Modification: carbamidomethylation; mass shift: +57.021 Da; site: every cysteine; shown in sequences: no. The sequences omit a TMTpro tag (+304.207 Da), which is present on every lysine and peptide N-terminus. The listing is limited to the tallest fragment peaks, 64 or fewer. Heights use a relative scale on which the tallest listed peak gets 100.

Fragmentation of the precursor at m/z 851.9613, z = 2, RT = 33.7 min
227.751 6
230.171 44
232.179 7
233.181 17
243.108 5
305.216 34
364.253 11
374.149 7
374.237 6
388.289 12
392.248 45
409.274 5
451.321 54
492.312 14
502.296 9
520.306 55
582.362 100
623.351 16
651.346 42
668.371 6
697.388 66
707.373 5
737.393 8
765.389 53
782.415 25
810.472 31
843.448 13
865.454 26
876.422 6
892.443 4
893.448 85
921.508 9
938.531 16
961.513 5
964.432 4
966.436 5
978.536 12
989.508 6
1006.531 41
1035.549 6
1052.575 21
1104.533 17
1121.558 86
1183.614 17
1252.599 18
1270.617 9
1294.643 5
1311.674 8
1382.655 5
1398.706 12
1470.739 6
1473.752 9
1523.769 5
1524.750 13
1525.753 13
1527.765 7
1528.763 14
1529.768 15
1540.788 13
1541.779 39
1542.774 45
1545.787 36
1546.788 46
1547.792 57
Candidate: SQMNQIDMK, 0.99
Modifications: only the fixed ones
Molecular formula: C59[13C]14H125N15[15N]4O22S2
Theoretical neutral mass: 1701.9039 Da
Precursor mass error: +2.4 ppm
Bond coverage: 8 of 8
Protein match: Zinc finger FYVE domain-containing protein 16 (ZFYVE16, Q7Z3T8)
Precursor neutral mass: 1701.908 Da
Order taken from the database: none
Fragment assignments: y1 (451.321), y2 (582.362), y3 (697.388), y4 (810.472), y5 (938.531), y6 (1052.575), y7 (1183.614), y8 (1311.674), b1 (392.248), b2 (520.306), b3 (651.346), b4 (765.389), b5 (893.448), b6 (1006.531), b7 (1121.558), b8 (1252.599), y5-NH3 (921.508), y6-NH3 (1035.549), y8-NH3 (1294.643), b2-H2O (502.296), b5-NH3 (876.422), b6-NH3 (989.508), b7-NH3 (1104.533), a1 (364.253), a2 (492.312), a3 (623.351), a4 (737.393), a5 (865.454), a6 (978.536), precursor-NH3²⁺ (843.448), internal NQ (243.108), internal QMN (374.149), tag ion (305.216)

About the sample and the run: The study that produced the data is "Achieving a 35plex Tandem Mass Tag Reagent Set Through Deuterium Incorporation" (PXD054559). The sample derives from Homo sapiens. Sample details: material: cells. Protease used: trypsin. The fragmentation method was HCD.